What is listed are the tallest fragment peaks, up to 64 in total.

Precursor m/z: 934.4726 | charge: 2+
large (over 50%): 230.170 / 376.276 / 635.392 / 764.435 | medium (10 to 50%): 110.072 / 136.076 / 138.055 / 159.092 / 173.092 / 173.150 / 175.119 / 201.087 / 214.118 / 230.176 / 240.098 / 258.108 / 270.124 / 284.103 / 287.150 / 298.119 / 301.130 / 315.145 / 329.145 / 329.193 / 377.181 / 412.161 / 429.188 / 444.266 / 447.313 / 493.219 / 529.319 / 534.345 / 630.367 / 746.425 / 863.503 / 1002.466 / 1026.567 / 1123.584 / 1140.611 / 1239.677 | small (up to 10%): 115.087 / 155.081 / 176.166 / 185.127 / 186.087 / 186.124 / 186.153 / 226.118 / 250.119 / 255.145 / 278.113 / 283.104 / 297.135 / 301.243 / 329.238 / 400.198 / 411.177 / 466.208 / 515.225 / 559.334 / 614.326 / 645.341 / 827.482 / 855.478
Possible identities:
1. AEQWNVNYVETSAK(tmt) (99%)
Formula: C80[13C]4H127N20[15N]O27 | Precursor mass error: -0.4 ppm | Species: Homo sapiens | Neutral mass: 1866.931 Da | Stretches of unproven order: A1-E2
Assigned peaks: immonium Y at 136.08, immonium W at 159.09, a2 at 173.09, int NV-CO at 186.12, b2 at 201.09, int NV at 214.12, cleaved tag at 230.17, int EQ-H2O at 240.10, int NY-CO at 250.12, int EQ at 258.11, int NY at 278.11, int QW-CO at 287.15, int WN at 301.13, int QW at 315.15, b3 at 329.15, y1 at 376.28, int VNY at 377.18, int WNV at 400.20, int QWN at 429.19, y2 at 447.31, b4 at 515.23, y3 at 534.35, y4 at 635.39, y5-H2O at 746.43, y5 at 764.44, y6 at 863.50, y7 at 1026.57, y8-NH3 at 1123.58, y8 at 1140.61, y9 at 1239.68

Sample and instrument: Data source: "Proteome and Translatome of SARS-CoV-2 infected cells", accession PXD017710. The sample comes from Homo sapiens. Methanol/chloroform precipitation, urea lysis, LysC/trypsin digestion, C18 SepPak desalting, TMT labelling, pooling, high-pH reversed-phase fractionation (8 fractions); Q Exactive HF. Sample details: run type: fraction series; material: cells; fraction: 2. Digestion was done with trypsin. The peptide ions were fragmented by HCD; the mass spectrometer was Q Exactive HF.